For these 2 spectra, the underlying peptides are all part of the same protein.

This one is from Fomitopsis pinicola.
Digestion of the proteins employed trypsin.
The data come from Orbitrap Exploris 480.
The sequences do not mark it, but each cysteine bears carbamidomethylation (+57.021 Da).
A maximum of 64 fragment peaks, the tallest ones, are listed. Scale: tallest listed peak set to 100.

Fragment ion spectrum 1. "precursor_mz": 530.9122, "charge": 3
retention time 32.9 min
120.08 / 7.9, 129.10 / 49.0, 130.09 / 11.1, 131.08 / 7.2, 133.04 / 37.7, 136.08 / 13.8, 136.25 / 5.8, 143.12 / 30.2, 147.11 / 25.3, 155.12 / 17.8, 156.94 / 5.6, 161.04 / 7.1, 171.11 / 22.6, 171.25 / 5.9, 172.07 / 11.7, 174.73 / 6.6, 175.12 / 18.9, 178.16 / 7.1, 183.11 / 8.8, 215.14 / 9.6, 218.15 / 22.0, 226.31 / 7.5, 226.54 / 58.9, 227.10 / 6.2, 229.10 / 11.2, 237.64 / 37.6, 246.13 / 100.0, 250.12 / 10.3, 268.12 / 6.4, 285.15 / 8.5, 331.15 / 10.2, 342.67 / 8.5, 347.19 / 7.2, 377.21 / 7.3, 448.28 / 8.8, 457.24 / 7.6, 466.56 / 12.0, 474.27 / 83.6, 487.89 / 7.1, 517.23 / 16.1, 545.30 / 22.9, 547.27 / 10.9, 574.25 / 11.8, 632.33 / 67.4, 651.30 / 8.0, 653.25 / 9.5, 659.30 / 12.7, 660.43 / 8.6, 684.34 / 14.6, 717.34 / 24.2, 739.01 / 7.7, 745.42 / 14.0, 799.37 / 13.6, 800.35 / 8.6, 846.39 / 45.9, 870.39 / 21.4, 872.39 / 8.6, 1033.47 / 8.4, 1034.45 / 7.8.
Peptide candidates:
- CLGLNYADHAEEAK, high, 99%
Ions assigned:
  147.11 y1
  218.15 y2
  347.19 y3
  547.27 y5
  684.34 y6
  342.67 y6++
  799.37 y7
  870.39 y8
  1033.47 y9
  517.23 y9++
  574.25 y10++
  659.30 y12++
  331.15 b3
  129.10 y1-H2O
  130.09 y1-NH3
  133.04 a1
  246.13 a2
  285.15 int GLN
  136.08 immonium Y

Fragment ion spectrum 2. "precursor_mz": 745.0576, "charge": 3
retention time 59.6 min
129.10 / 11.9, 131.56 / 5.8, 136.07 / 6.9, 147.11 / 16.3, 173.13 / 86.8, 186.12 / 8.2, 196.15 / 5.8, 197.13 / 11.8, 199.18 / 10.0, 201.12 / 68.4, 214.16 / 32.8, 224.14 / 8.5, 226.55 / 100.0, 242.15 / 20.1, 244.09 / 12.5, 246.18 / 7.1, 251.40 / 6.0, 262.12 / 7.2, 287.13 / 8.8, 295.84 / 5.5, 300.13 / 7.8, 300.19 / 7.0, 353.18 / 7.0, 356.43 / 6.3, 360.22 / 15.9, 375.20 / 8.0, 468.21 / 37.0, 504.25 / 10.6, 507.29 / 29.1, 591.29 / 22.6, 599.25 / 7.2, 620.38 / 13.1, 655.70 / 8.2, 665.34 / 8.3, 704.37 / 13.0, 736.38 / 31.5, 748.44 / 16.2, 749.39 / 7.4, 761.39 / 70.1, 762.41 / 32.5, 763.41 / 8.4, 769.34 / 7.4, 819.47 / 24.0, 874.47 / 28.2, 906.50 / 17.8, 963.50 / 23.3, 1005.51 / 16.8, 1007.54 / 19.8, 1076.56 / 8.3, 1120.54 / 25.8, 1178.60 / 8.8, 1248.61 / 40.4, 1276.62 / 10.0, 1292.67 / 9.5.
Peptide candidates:
- TVVNGQTLQNGNTSAQIFNVK, high, 99%
Ions assigned:
  147.11 y1
  246.18 y2
  360.22 y3
  507.29 y4
  620.38 y5
  748.44 y6
  819.47 y7
  906.50 y8
  1007.54 y9
  1178.60 y11
  1292.67 y12
  201.12 b2
  300.19 b3
  129.10 y1-H2O
  173.13 a2
  287.13 int GQT
  300.13 int NGQ
  375.20 int IFN
Likely interfering peptide: QIQDMLGLSSQNR/2 at m/z 745.37, with b2 242.15, y4 504.25, y5 591.29, y7 761.39, y8 874.47, y9 1005.51, y10 1120.54, y11 1248.61

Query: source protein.
Fumarylacetoacetase-like C-terminal domain-containing protein (FOMPIDRAFT_1024504, S8E5Y2, Fomitopsis schrenkii).

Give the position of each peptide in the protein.
CLGLNYADHAEEAK (85-98), TVVNGQTLQNGNTSAQIFNVK (217-237).

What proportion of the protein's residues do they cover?
That is 35 of 305 residues, so 11%.